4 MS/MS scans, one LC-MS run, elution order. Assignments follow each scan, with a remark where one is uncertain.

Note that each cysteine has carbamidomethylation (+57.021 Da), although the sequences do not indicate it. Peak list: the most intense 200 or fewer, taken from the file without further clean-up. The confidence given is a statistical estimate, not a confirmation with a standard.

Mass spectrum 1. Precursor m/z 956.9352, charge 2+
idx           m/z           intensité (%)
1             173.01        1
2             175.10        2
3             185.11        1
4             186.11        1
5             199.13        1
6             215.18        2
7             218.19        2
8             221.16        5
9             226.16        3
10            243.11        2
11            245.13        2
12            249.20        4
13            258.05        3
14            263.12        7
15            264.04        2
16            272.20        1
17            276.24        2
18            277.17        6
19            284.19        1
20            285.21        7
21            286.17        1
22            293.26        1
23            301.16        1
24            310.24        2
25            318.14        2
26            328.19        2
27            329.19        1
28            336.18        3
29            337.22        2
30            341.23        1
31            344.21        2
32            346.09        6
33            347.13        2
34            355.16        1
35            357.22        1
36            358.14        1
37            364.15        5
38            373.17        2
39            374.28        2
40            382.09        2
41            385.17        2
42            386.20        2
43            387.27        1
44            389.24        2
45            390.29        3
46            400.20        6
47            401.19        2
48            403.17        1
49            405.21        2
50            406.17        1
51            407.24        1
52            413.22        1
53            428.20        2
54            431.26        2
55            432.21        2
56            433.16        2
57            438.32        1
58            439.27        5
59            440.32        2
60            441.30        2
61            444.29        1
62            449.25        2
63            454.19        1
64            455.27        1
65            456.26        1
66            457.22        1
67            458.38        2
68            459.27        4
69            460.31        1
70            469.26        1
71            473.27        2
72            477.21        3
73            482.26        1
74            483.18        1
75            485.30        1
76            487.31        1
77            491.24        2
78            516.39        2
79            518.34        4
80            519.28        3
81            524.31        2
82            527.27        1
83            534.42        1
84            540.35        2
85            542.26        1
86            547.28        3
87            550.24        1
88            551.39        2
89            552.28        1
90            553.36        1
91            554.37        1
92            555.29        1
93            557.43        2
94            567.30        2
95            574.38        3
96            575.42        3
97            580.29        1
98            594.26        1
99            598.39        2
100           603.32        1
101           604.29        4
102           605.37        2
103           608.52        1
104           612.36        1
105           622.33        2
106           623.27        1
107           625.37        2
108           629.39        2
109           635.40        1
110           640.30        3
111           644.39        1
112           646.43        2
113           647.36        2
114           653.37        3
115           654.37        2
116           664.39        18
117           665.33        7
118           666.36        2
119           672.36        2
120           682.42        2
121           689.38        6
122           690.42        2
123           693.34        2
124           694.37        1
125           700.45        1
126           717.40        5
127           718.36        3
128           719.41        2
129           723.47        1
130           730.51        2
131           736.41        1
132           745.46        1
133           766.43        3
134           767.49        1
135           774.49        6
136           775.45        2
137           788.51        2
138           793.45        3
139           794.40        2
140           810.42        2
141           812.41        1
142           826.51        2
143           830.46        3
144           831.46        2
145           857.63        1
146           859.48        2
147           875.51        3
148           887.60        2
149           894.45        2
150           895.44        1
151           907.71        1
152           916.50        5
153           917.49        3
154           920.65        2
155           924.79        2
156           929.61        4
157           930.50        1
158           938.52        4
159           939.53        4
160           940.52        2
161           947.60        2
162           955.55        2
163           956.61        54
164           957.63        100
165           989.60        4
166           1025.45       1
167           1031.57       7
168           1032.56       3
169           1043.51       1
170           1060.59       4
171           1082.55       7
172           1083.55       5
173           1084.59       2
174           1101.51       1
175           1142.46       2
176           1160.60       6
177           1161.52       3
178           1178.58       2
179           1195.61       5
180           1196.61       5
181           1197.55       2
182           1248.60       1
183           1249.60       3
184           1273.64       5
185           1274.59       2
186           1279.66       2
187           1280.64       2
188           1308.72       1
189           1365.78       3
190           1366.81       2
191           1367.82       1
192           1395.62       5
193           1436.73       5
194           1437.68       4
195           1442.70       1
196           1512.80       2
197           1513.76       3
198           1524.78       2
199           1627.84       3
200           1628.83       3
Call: M[+15.9949]HDFGIIGMTEPQYEK isolated at M+1
Match confidence: almost certain
PTMs: oxidation on M1
Identified fragments:
y2: 276.24
y3: 439.27
y4: 567.30
y5: 664.39
y6: 793.45
y7: 894.45
y8: 1025.45
y9: 1082.55
y10: 1195.61
y11: 1308.72
y12: 1365.78
y13: 1512.80
y14: 1627.84
b2: 285.21
b3: 400.20
b4: 547.28
b5: 604.29
b6: 717.40
b7: 830.46
b11: 1248.60
y10-NH3: 1178.58
b3-H2O: 382.09
b7-H2O: 812.41
b10-H2O: 1101.51
a6: 689.38
parent-H2O++: 947.60
b3 13C: 401.19
y3 13C: 440.32
y5 13C: 665.33
b6 13C: 718.36
y9 13C: 1083.55
y10 13C: 1196.61
y12 13C: 1366.81
y13 13C: 1513.76
y14 13C: 1628.83

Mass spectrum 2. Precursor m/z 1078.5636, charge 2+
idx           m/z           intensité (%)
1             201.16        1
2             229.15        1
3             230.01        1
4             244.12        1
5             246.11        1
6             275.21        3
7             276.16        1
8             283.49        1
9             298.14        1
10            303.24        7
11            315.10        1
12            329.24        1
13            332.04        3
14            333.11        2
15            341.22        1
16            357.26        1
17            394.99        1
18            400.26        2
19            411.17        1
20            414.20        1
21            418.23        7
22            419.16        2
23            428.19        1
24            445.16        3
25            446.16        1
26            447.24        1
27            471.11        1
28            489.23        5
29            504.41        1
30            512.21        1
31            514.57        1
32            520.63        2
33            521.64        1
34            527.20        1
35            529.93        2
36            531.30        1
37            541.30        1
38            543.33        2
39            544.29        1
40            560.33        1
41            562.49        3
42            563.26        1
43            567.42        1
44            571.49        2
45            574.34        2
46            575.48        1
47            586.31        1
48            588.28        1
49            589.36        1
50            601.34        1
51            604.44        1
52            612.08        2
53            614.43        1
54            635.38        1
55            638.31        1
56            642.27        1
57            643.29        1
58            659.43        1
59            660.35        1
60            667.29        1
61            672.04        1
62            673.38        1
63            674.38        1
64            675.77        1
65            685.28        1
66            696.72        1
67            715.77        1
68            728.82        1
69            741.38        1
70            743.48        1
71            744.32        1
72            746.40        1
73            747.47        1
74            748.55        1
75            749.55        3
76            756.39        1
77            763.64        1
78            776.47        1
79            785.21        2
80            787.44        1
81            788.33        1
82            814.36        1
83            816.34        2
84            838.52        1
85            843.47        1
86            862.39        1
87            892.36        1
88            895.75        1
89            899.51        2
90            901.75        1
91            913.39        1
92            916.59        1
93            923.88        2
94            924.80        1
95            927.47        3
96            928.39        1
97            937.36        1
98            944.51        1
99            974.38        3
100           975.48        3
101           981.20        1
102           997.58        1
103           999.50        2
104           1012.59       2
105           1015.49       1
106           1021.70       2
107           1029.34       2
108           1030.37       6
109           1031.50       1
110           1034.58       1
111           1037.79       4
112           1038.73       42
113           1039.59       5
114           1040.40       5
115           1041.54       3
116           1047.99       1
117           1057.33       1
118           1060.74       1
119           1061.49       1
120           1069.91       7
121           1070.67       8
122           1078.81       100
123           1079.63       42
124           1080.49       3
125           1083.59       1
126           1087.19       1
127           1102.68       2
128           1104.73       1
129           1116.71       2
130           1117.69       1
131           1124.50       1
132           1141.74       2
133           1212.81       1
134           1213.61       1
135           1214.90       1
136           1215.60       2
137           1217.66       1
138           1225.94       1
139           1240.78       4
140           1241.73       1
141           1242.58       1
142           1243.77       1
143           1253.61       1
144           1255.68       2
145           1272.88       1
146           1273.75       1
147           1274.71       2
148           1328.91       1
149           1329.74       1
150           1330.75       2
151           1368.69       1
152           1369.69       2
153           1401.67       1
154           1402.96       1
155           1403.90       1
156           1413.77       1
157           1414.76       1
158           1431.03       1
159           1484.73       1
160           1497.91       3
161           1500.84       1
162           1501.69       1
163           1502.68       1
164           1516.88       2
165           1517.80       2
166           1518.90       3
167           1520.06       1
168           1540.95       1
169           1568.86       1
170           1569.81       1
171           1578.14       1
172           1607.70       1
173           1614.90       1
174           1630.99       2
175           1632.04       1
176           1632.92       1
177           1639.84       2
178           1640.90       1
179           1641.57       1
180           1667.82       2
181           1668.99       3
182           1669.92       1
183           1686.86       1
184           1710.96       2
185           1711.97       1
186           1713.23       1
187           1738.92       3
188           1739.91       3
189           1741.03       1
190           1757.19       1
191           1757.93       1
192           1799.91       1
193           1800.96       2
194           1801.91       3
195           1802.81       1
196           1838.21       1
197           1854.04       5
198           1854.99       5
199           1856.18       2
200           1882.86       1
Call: RAEGEAEAIITVQEAVAN[+0.9840]GVK
Match confidence: almost certain
PTMs: deamidation on N18
Identified fragments:
y2: 246.11
y3: 303.24
y4: 418.23
y5: 489.23
y6: 588.28
y8: 788.33
y9: 916.59
y10: 1015.49
y11: 1116.71
y14: 1413.77
b3: 357.26
b4: 414.20
b5: 543.33
b6: 614.43
b7: 743.48
b8: 814.36
b9: 927.47
b11: 1141.74
b12: 1240.78
b13: 1368.69
b14: 1497.91
b15: 1568.86
b16: 1667.82
b17: 1738.92
b18: 1854.04
y2-NH3: 229.15
y4-H2O: 400.26
b11-NH3: 1124.50
a3: 329.24
parent-H2O++: 1069.91
y4 13C: 419.16
b9 13C: 928.39
y11 13C: 1117.69
b12 13C: 1241.73
b17 13C: 1739.91
b18 13C: 1854.99

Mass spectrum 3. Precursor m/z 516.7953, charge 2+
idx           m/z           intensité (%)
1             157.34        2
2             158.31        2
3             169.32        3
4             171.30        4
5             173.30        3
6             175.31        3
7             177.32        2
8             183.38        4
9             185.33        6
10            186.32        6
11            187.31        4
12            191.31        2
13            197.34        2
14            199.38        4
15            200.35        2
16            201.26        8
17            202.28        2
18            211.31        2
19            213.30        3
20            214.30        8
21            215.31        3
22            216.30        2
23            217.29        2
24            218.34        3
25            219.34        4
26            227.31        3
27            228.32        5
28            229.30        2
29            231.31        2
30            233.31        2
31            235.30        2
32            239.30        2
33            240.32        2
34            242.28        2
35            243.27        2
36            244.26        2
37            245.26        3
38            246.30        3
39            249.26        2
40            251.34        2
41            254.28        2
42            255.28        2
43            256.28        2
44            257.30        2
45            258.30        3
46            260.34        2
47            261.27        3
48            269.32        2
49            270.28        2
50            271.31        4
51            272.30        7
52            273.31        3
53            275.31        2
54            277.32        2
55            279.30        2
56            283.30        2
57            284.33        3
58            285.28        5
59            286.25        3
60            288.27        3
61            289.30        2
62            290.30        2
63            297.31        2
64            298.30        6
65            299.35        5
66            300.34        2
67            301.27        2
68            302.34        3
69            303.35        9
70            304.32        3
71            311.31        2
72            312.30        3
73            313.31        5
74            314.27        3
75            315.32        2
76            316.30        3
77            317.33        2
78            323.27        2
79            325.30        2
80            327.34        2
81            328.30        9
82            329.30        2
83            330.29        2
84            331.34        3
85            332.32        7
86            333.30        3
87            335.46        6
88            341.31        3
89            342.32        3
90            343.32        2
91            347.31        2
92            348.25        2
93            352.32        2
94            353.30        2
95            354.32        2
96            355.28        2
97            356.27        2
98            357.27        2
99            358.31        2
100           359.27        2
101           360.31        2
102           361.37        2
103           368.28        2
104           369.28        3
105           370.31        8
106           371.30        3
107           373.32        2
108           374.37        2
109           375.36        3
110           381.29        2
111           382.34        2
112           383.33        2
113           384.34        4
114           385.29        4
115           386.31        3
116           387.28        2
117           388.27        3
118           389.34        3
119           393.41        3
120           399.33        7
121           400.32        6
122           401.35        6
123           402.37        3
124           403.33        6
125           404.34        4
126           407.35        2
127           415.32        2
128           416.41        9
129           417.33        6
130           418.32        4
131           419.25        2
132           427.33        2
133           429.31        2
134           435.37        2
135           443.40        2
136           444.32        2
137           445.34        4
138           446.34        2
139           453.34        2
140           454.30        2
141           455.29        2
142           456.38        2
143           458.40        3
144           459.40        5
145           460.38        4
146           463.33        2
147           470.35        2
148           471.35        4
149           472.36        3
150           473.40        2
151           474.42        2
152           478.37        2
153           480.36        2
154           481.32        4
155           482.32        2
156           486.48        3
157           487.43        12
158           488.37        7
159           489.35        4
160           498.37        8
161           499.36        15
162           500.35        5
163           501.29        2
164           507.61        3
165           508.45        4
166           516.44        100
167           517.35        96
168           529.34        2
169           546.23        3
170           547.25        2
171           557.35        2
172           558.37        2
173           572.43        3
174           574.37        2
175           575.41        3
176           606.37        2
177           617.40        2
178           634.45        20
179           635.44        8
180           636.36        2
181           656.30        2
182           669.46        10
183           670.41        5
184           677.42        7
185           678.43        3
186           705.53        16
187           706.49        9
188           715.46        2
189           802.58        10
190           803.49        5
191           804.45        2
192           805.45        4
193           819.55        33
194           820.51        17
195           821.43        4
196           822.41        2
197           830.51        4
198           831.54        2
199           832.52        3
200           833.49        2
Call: [+43.0058]-GINAFALGVK
Match confidence: more likely than not
Identified fragments:
y2: 246.30
y3: 303.35
y4: 416.41
y5: 487.43
y6: 634.45
y7: 705.53
y8: 819.55
b2: 214.30
b3: 328.30
b4: 399.33
y2-H2O: 228.32
y3-H2O: 285.28
y8-NH3: 802.58
b4-H2O: 381.29
b5-NH3: 529.34
a2: 186.32
y6 13C: 635.44
y7 13C: 706.49
y8-NH3 13C: 803.49
y8 13C: 820.51

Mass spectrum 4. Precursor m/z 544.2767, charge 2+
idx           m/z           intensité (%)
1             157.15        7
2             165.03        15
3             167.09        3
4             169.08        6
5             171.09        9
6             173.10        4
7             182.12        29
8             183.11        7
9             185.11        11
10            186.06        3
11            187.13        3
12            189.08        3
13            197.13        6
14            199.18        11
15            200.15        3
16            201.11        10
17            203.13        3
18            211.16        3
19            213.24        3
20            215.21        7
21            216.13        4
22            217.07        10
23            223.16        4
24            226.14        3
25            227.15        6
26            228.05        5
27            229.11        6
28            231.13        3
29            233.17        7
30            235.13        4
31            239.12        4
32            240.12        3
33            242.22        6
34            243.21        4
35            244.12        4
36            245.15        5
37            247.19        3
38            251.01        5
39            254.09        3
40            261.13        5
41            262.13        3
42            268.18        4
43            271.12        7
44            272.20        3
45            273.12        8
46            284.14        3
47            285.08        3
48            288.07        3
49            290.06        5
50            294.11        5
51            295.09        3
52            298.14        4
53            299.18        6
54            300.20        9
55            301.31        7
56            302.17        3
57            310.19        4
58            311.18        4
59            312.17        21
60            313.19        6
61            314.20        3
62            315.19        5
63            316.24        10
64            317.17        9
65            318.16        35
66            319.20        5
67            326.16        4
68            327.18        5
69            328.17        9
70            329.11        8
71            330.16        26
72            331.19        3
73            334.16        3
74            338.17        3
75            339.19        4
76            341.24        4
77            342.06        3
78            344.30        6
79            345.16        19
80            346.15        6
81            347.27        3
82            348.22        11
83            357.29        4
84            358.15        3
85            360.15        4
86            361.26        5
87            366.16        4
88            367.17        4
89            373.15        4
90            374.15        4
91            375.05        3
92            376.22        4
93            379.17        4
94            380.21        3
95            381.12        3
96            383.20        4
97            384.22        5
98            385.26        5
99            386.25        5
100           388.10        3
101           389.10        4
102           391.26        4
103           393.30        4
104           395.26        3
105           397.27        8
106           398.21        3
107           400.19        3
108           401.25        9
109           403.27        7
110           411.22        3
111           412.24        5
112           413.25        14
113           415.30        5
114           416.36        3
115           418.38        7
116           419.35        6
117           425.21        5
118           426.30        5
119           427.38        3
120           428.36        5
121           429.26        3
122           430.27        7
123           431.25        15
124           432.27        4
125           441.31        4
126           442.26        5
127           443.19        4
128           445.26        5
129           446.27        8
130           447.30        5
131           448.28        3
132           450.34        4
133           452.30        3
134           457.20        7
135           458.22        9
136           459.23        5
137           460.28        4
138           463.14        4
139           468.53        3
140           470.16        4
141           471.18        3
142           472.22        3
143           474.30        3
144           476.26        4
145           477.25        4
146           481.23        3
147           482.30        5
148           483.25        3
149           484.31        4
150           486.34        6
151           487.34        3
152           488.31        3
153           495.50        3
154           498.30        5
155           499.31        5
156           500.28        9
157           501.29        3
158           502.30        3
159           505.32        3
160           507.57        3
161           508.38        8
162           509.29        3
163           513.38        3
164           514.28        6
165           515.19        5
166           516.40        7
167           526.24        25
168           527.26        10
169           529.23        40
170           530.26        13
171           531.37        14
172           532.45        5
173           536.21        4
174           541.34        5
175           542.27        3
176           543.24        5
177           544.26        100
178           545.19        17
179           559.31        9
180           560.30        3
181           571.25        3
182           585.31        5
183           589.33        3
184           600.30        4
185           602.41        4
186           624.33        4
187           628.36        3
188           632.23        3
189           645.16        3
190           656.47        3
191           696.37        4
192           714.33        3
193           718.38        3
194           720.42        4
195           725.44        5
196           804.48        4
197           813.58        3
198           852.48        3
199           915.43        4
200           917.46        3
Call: GLFLGAPSYY
Match confidence: almost certain
PTMs: none; Termini: one end was not made by the enzyme
Identified fragments:
y1: 182.12
y2: 345.16
y4: 529.23
y5: 600.30
y8: 917.46
b2: 171.09
b3: 318.16
b4: 431.25
b5: 488.31
b6: 559.31
b3-H2O: 300.20
b4-H2O: 413.25
b6-H2O: 541.34
a4: 403.27
a7: 628.36
y4 13C: 530.26
b6 13C: 560.30

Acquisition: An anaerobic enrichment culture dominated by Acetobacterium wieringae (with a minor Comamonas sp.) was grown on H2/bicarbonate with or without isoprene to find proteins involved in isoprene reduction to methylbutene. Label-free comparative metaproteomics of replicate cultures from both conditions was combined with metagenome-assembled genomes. Conditions of this sample: organism: enrichment culture (Acetobacterium wieringae and Comamonas sp.); material: cells; medium: H2/bicarbonate minimal medium; treatment: isoprene; time: 10 days. Digestion protease: trypsin. Mass spectrometer: Orbitrap Fusion Lumos. Fragmentation method: HCD. Expect fragment mass errors of up to 0.5 m/z.